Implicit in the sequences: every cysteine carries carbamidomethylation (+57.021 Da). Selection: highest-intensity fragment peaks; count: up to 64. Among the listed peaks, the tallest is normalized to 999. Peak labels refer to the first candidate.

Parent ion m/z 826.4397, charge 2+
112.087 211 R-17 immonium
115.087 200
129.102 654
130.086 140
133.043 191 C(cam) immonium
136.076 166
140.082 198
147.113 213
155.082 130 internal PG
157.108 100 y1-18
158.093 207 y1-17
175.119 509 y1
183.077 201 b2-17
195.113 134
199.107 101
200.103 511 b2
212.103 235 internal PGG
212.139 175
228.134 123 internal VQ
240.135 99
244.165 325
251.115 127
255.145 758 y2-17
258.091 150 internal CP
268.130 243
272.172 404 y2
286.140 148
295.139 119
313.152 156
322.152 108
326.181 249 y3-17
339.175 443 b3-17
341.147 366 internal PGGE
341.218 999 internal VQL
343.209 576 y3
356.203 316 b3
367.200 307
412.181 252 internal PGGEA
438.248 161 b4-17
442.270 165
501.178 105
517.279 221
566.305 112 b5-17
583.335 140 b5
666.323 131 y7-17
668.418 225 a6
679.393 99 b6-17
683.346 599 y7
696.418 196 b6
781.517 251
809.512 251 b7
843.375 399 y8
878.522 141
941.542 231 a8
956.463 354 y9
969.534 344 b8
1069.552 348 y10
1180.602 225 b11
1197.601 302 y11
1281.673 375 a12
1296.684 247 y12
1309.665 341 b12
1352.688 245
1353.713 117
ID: AQRVQLLCPGGEAPR - 99%
Modified residues: only the fixed ones
Chemical formula: C69H118N24O21S
Precursor mass error: +1.5 ppm
Intensity explained: 71%
Cleavages seen: 11 of 14
Neutral mass: 1650.865 Da
Residues the ladder does not order: A1-Q2, P9-G11

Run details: Peptide fragmentation: HCD. Source: synthetic peptides.